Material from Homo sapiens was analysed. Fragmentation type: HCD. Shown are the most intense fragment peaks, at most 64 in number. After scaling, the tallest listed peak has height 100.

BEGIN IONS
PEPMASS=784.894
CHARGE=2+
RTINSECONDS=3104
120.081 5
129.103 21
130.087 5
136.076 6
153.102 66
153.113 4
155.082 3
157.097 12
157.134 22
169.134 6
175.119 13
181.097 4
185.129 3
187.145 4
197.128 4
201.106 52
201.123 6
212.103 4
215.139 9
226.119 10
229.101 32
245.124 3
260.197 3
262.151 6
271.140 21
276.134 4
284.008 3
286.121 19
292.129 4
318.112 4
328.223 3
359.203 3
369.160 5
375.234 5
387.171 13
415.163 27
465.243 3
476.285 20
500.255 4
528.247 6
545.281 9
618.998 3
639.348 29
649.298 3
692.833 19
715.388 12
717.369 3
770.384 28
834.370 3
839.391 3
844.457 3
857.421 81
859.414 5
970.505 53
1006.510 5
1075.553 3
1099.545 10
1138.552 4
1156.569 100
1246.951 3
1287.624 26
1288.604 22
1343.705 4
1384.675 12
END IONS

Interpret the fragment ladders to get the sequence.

Neutral mass 1567.773 Da (precursor m/z 784.894, 2+).

From the C-terminus, the y series, with water plus one proton (19.018) as its origin:
y1 175.119: +156.101 = R
y2 262.151: +87.032 = S
y3 375.234: +113.083 = L/I
y4 476.285: +101.051 = T
y5 639.348: +163.063 = Y
y6 770.384: +131.036 = M
y7 857.421: +87.037 = S
y8 970.505: +113.084 = L/I
y9 1099.545: +129.040 = E
y10 1156.569: +57.024 = G
y12 1384.675: +228.106 = maybe D + L/I, or E + V, or M + P; order not shown
Mass difference, last y ion to MH+: 184.11 = maybe A + L/I; order not shown

What the steps support is [gap 184.11][gap 228.106]GELSMYTLSR; they leave the rest open. Leu and Ile weigh the same, so both are written L.

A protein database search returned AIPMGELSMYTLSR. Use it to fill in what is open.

184.11: AI, 184.121 by calculation
228.106: PM, 228.093 by calculation
Peptide mass: 1567.774 Da (calculated).

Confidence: very strong
Marked peaks: imm Y at 136.08; a2 at 157.13; y1 at 175.12; b2 at 185.13; int. TL-CO at 187.15; int. TL-H2O at 197.13; int. PM-CO at 201.11; int. LS at 201.12; int. TL at 215.14; int. PM at 229.10; y2-NH3 at 245.12; y2 at 262.15; int. PMG at 286.12; int. MGE at 318.11; y3 at 375.23; int. PMGE at 415.16; y4 at 476.29; int. PMGEL at 528.25; y5 at 639.35; y12++ at 692.83; y6 at 770.38; y7 at 857.42; y8 at 970.51; y9 at 1099.55; y10-H2O at 1138.55; y10 at 1156.57; y12 at 1384.68